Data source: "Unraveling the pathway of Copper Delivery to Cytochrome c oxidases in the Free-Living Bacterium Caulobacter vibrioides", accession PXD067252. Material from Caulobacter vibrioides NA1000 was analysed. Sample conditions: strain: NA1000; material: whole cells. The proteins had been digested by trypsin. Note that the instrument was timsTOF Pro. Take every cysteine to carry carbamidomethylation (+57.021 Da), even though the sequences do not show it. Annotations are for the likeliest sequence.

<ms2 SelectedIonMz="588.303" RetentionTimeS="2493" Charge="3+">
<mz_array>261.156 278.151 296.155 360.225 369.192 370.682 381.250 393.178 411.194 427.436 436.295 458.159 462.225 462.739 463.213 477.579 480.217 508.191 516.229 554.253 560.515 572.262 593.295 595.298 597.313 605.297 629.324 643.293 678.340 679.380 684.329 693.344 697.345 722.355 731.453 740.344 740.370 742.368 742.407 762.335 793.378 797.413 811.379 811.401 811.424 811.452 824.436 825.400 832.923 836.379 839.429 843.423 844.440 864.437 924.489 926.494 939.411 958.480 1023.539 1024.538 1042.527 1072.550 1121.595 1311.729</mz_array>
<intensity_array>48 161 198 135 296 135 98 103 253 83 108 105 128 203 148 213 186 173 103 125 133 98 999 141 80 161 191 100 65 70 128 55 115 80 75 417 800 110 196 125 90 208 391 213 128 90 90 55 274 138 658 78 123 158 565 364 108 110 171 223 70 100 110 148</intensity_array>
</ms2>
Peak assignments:
y2 +MK 278.151
y3 +D 393.178
y4 +S 480.217
y5 +L 593.295
y7 +VF 839.429
b6 572.262
b7 +A 643.293
b8 +P 740.370
b8++ 370.682
b9 +A 811.401
b10 +L 924.489
b10++ 462.739
b11 +V 1023.539
b6-H2O 554.253
b8-H2O 722.355
b9-H2O 793.378
int LVF 360.225
int PALV 381.250
Suggested sequence: VDGGDKAPALVFLSDMK
ID confidence: 99%
Lower-ranked matches: n/a
Backbone bonds with an ion: 10 of 16
Protein match: glutathione-specific gamma-glutamylcyclotransferase (CCNA_02303, A0A0H3CAC2)
Protein's organism: Caulobacter vibrioides
Observed mass: 1761.887 Da
Stretches of unproven order: V1-K6, M16-K17